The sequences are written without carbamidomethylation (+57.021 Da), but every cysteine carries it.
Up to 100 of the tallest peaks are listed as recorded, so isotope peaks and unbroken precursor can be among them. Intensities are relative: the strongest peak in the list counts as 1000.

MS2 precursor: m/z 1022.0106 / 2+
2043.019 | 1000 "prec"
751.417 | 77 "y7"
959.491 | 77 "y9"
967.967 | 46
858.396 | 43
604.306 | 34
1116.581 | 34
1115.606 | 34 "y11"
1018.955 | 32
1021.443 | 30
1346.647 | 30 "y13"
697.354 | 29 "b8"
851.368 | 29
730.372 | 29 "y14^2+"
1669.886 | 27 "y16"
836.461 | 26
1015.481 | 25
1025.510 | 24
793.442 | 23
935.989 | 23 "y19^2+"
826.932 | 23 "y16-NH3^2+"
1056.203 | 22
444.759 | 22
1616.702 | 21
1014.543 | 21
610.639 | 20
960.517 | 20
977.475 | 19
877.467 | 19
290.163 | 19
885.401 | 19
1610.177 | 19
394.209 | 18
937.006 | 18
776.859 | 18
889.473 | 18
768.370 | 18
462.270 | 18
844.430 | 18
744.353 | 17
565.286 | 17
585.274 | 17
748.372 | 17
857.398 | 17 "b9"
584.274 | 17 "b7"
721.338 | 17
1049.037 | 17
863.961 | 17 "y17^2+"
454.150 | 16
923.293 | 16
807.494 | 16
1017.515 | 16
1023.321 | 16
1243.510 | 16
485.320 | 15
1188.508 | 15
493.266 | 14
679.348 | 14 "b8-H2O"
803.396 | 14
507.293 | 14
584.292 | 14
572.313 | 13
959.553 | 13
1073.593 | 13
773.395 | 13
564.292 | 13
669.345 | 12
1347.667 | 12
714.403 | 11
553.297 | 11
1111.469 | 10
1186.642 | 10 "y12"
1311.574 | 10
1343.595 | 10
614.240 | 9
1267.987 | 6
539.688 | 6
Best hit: GDSGGPLLCAGVAHGIVSYGR
Est. probability: 90%
Formula: C87H139N27O28S | Calculated monoisotopic mass: 2042.0004 Da | Matched intensity: 56% | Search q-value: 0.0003 | From protein: Mast cell protease 4 (Mcpt4, P21812) | Position in protein: 200-220 | Residues whose order the peaks leave open: G1-D2, S3-G4, P6-L7, G11-V12, A13-H14, G15-R21

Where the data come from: The biological source of the sample is Mus musculus. Proteolysis: trypsin. The experiment used timsTOF Pro as its mass spectrometer. Fragment peaks have been charge-reduced to 1+ wherever their charge could be determined.